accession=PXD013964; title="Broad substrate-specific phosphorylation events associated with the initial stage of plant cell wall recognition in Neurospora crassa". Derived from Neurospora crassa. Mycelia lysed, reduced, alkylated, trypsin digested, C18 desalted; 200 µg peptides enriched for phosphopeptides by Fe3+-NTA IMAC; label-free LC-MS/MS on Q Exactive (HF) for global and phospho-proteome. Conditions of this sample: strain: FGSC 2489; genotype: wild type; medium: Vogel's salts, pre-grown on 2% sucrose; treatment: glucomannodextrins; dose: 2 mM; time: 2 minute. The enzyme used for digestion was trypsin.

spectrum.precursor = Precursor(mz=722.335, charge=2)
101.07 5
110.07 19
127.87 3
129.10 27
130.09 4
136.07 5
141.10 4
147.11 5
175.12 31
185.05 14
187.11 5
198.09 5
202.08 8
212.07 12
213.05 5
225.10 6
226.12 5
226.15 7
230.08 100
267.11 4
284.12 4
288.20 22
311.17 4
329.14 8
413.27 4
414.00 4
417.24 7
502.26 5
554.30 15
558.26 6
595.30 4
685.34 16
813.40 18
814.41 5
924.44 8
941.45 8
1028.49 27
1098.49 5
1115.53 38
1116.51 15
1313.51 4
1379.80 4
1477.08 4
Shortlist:
1. DNVSSQQMHEIR: 99%
Mods: none | Elemental formula: C57H94N20O22S | Monoisotopic mass: 1442.6572 Da | Intensity explained: 72% | Backbone bonds with an ion: 10 of 11 | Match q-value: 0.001 | Source protein: Large ribosomal subunit protein uL10 (p0, Q96TJ5) | Protein positions: 31-42 | Organism: Neurospora crassa | Neutral mass: 1442.655 Da | Termini: one end was not made by the enzyme | Residues whose order the peaks leave open: D1-N2
Explained peaks:
101.07 immonium Q
110.07 immonium H
175.12 y1
187.11 int(VS)
202.08 a2
212.07 b2-H2O
213.05 b2-NH3
230.08 b2
267.11 int(HE)
288.20 y2
329.14 b3
417.24 y3
554.30 y4
558.26 y9^2
685.34 y5
813.40 y6
924.44 y7-NH3
941.45 y7
1028.49 y8
1098.49 y9-NH3
1115.53 y9